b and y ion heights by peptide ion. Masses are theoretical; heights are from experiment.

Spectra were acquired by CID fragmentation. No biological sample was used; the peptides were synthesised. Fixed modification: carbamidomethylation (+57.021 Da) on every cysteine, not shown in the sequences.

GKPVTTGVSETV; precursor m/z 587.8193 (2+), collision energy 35
186.124 16 b2
219.134 19 y2
348.177 3 y3
370.719 2 b8++
382.245 26 b4
435.209 9 y4
483.293 24 b5
529.280 47 b11++
534.277 16 y5
559.309 16 y11++
641.362 5 b7
692.346 24 y7
740.430 64 b8
793.394 41 y8
827.462 9 b9
956.505 41 b10
989.515 100 y10
1057.552 7 b11

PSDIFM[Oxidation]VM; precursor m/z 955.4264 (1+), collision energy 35
300.119 6 b3
396.162 2 y3
413.203 8 b4
543.231 10 y4
560.271 19 b5
656.315 1 y5
707.307 30 b6
806.375 100 b7

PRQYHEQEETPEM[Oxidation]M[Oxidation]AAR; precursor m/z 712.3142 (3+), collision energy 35
246.156 4 y2
254.161 4 b2
273.145 2 b4++
317.193 7 y3
341.675 16 b5++
406.196 7 b6++
419.183 29 y7++
464.229 4 y4
470.225 51 b7++
534.228 4 y9++
534.747 36 b8++
545.283 9 b4
598.750 4 y10++
599.268 93 b9++
611.264 13 y5
649.792 100 b10++
662.779 18 y11++
682.342 36 b5
698.318 18 b11++
740.307 9 y6
762.839 11 b12++
795.830 4 y13++
811.385 22 b6
836.357 4 b13++
837.359 91 y7
909.875 2 b14++
938.407 29 y8
939.443 18 b7
941.391 4 y15++
945.393 4 b15++
980.912 9 b16++
1067.450 13 y9
1068.486 11 b8
1196.492 11 y10
1197.528 11 b9
1298.576 7 b10